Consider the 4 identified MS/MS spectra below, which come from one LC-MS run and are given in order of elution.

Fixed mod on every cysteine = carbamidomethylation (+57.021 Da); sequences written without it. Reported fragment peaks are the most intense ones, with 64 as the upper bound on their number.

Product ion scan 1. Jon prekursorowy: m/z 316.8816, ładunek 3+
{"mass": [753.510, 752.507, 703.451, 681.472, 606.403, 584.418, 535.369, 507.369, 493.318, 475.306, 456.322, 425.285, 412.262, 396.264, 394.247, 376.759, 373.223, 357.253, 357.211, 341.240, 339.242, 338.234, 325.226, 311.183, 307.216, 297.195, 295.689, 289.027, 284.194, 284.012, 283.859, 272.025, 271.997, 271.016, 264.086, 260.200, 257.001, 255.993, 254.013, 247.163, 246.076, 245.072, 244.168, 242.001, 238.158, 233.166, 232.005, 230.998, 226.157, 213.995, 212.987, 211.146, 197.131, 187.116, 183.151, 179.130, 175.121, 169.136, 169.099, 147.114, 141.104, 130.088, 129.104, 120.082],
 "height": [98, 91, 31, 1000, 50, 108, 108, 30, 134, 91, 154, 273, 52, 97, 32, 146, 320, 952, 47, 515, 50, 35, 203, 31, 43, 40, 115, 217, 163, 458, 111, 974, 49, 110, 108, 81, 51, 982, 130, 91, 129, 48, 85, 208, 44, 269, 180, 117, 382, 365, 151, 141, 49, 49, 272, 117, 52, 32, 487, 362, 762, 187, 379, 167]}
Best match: VPAPKVPIK
Match confidence: 99%
Not ruled out: none close
Elemental formula: C46H81N11O10 | Error: +6.5 ppm | Species: Homo sapiens
Assigned peaks: 147.114: y1; 260.200: y2; 357.253: y3; 179.130: y3(2+); 456.322: y4; 584.418: y5; 681.472: y6; 341.240: y6(2+); 752.507: y7; 376.759: y7(2+); 425.285: y8(2+); 283.859: y8(3+); 197.131: b2; 493.318: b5; 247.163: b5(2+); 129.104: y1-H2O; 130.088: y1-NH3; 339.242: y3-H2O; 475.306: b5-H2O; 238.158: b5-H2O(2+); 169.136: a2; 297.195: int APK; 325.226: int PKV; 394.247: int PAPK; 396.264: int APKV; 535.369: int PKVPI

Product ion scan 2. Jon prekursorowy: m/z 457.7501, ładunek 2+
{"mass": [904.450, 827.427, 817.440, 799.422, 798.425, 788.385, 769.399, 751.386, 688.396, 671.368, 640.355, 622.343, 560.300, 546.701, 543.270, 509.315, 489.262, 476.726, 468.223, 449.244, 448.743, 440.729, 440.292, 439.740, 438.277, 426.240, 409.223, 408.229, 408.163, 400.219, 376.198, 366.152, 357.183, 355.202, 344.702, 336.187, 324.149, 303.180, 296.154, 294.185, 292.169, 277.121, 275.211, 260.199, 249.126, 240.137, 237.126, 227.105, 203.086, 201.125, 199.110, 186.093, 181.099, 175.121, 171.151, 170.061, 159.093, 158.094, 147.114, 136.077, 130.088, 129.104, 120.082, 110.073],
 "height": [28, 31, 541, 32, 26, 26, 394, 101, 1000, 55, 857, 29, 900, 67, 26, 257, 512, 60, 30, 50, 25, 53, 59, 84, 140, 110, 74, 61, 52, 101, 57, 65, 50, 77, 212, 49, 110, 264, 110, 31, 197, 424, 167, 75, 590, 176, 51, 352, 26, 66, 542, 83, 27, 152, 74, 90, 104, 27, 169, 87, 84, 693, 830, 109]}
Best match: PEKAWGAR
Match confidence: 99%
Not ruled out: none close
Elemental formula: C41H63N13O11 | Error: +9.4 ppm | Species: Homo sapiens
Assigned peaks: 175.121: y1; 303.180: y3; 489.262: y4; 560.300: y5; 688.396: y6; 344.702: y6(2+); 817.440: y7; 409.223: y7(2+); 227.105: b2; 355.202: b3; 426.240: b4; 158.094: y1-NH3; 543.270: y5-NH3; 671.368: y6-NH3; 336.187: y6-NH3(2+); 799.422: y7-H2O; 400.219: y7-H2O(2+); 408.229: b4-H2O; 199.110: a2; 448.743: precursor-H2O(2+); 159.093: immonium W

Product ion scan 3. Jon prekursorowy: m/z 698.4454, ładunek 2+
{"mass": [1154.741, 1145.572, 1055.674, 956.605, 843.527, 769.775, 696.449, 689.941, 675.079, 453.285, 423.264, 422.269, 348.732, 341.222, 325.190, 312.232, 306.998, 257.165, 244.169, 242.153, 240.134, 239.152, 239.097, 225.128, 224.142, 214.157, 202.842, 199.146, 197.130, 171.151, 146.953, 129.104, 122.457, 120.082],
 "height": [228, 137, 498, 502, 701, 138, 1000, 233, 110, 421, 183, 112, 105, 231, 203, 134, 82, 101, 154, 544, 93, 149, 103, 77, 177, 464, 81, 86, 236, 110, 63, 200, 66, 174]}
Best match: QLVVLFPVQKPK
Match confidence: 90%
Not ruled out: none close
Elemental formula: C68H114N16O15 | Error: +8.1 ppm | Species: Homo sapiens
Assigned peaks: 244.169: y2; 696.449: y6; 348.732: y6(2+); 843.527: y7; 956.605: y8; 1055.674: y9; 1154.741: y10; 242.153: b2; 341.222: b3; 129.104: y1-H2O; 224.142: b2-H2O; 225.128: b2-NH3; 423.264: b4-NH3; 214.157: a2; 689.941: precursor-NH3(2+); 171.151: int VV-CO; 197.130: int PV; 199.146: int VV; 257.165: int QK; 312.232: int LVV; 325.190: int PVQ; 453.285: int PVQK; 120.082: immonium F

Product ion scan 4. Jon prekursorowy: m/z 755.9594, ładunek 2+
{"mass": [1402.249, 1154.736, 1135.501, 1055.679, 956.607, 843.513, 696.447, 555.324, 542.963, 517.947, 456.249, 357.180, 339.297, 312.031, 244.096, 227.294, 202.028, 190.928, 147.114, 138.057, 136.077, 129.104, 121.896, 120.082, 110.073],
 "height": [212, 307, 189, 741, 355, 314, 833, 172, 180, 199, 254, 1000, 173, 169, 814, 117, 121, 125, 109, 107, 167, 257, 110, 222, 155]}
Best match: DQLVVLFPVQKPK
Match confidence: 99%
Not ruled out: none close
Elemental formula: C72H119N17O18 | Error: +8.2 ppm | Species: Homo sapiens
Assigned peaks: 147.114: y1; 696.447: y6; 843.513: y7; 956.607: y8; 1055.679: y9; 1154.736: y10; 244.096: b2; 357.180: b3; 456.249: b4; 555.324: b5; 129.104: y1-H2O; 120.082: immonium F

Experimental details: Species of origin: Homo sapiens. Note that fragmentation was by HCD.